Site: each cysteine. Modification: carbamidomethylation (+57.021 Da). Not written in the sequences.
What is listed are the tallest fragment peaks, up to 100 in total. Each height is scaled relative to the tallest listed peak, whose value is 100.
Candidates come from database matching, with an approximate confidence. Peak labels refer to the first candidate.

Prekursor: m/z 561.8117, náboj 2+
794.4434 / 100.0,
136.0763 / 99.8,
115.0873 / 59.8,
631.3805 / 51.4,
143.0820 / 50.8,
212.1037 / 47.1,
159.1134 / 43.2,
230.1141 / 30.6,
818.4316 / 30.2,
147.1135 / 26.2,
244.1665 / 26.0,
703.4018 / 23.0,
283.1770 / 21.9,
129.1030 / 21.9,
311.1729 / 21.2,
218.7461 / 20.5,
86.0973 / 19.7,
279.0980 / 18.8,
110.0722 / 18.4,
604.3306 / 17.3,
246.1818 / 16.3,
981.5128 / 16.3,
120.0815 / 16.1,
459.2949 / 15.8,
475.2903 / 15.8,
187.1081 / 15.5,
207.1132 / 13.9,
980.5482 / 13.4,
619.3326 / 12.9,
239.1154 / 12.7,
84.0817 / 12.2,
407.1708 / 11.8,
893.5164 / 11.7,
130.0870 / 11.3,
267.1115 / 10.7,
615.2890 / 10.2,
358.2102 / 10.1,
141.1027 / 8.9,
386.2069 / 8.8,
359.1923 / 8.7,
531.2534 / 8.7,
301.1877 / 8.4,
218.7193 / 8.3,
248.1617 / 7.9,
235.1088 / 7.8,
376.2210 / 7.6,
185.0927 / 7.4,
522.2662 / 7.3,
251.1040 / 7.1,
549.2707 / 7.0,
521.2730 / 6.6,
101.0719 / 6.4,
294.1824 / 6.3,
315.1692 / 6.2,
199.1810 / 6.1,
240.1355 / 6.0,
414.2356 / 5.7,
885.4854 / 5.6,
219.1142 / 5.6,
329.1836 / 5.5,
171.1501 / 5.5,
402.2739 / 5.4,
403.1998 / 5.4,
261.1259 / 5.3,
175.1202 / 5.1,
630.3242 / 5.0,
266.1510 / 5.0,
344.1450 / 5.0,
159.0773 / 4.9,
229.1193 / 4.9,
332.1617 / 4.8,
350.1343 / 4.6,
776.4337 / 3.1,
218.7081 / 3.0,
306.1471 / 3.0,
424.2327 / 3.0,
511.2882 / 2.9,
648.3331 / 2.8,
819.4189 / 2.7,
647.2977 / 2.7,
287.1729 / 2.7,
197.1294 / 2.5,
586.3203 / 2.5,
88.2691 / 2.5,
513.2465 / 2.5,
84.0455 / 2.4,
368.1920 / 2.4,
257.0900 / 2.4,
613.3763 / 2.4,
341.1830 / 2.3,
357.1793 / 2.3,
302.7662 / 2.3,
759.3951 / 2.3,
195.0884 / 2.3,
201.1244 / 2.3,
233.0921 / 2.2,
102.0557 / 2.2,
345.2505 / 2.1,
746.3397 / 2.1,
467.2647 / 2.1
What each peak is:
mz,ion
84.0817,Imm-K-NH3
115.0873,a2
129.1030,y1-H2O
130.0870,y1-NH3
136.0763,Imm-Y
143.0820,b2
147.1135,y1
159.0773,int. AS
159.1134,int. SV-CO
187.1081,int. SV
207.1132,int. YA-CO
212.1037,b3-H2O
230.1141,b3
235.1088,int. YA
246.1818,y2
301.1877,a4
311.1729,b4-H2O
315.1692,int. TGGV
329.1836,b4
345.2505,y3
402.2739,y4
459.2949,y5
613.3763,y7-H2O
631.3805,y7
776.4337,y8-H2O
794.4434,y8
893.5164,y9
980.5482,y10
ID: AASVYATGGVVK - 0.99
Theoretical neutral mass: 1121.6081 Da
Precursor error: +0.7 ppm
Intensity explained: 56%
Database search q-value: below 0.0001
Taxon: Drosophila melanogaster

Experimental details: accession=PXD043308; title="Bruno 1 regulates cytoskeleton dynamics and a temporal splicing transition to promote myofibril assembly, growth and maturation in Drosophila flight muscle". The sample is from Drosophila melanogaster. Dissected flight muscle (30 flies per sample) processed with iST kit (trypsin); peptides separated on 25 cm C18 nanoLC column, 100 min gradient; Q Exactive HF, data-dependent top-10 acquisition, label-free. Conditions of this sample: material: flight muscle. The digesting enzyme was trypsin. MS2 spectra: HCD, acquired on Q Exactive HF.